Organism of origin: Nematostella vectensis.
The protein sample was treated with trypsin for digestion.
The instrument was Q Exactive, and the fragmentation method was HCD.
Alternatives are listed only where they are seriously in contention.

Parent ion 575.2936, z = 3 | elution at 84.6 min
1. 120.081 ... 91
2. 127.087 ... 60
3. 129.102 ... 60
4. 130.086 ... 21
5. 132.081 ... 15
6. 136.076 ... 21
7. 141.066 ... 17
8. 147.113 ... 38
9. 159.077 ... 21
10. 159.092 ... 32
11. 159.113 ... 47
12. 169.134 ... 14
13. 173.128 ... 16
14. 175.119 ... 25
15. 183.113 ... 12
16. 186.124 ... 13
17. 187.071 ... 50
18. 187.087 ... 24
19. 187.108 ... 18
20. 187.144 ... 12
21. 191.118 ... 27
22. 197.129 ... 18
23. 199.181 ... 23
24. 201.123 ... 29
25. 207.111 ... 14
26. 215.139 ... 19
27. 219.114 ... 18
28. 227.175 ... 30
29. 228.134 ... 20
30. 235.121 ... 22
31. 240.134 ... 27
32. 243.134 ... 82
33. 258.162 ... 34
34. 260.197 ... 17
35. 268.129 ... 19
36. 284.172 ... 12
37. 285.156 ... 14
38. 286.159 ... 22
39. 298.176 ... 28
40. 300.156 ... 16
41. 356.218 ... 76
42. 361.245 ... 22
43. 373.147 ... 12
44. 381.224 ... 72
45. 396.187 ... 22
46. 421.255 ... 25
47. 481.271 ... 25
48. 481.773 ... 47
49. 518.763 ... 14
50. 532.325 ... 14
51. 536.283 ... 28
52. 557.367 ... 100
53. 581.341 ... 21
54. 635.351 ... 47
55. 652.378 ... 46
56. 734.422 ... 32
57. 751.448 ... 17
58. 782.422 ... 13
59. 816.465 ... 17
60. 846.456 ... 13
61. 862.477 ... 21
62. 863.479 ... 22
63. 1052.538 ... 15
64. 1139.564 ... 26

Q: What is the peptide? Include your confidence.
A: VWDALSGDEVASLPHK
Reliability: 99%

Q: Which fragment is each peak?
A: 129.102 (y1-H2O); 130.086 (y1-NH3); 147.113 (y1); 159.092 (immonium W); 191.118 (y3 2+); 258.162 (a2); 284.172 (y2); 286.159 (b2); 298.176 (internal SLP); 300.156 (internal DAL); 381.224 (y3); 581.341 (y5); 635.351 (y6-NH3); 652.378 (y6); 734.422 (y7-NH3); 751.448 (y7); 862.477 (y8-H2O); 863.479 (y8-H2O isotope); 1052.538 (y10); 1139.564 (y11)

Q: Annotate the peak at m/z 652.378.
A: The signal at m/z 652.378 corresponds to y6, namely the last 6 residues (ASLPHK), charge 1+.

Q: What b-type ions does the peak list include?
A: b2.

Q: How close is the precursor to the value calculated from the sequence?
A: Theoretical m/z = 575.2932, thus error = +0.7 ppm.